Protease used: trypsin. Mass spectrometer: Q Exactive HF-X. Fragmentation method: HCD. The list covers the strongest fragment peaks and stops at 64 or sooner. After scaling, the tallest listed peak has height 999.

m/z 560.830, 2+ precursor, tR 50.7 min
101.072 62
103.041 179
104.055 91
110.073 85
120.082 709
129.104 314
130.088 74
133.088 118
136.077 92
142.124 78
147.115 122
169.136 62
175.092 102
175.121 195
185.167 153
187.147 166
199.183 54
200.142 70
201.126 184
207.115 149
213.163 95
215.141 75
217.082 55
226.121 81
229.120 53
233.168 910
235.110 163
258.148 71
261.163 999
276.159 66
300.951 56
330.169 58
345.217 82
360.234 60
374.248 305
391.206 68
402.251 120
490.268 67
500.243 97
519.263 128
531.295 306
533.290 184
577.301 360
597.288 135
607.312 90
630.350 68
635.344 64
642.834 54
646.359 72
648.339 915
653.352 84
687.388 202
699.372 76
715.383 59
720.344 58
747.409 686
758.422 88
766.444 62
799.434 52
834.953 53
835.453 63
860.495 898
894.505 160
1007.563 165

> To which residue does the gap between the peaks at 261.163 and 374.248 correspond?
It works out to 113.085, which fits leucine or isoleucine (L/I) (residue mass 113.084).

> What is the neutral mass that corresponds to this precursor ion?
1119.645 Da, which is the difference m/z − 1.00728 multiplied by 2.

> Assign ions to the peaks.
175.121 y(1) +R
490.268 y(4) +VSE
577.301 y(5) +S
648.339 y(6) +A
747.409 y(7) +V
860.495 y(8) +L
1007.563 y(9) +F
261.163 b(2) +IF
374.248 b(3) +L
233.168 a(2)
185.167 int(LV-CO)
213.163 int(LV)
258.148 int(VAS)
360.234 int(FLV)
120.082 imm F

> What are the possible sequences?
1) IFLVASVSER (0.99)

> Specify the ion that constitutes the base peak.
At m/z 261.163: b(2), corresponding to the first 2 residues (IF), charge 1+.

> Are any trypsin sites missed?
There are none.

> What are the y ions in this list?
y1, y4, y5, y6, y7, y8 and y9.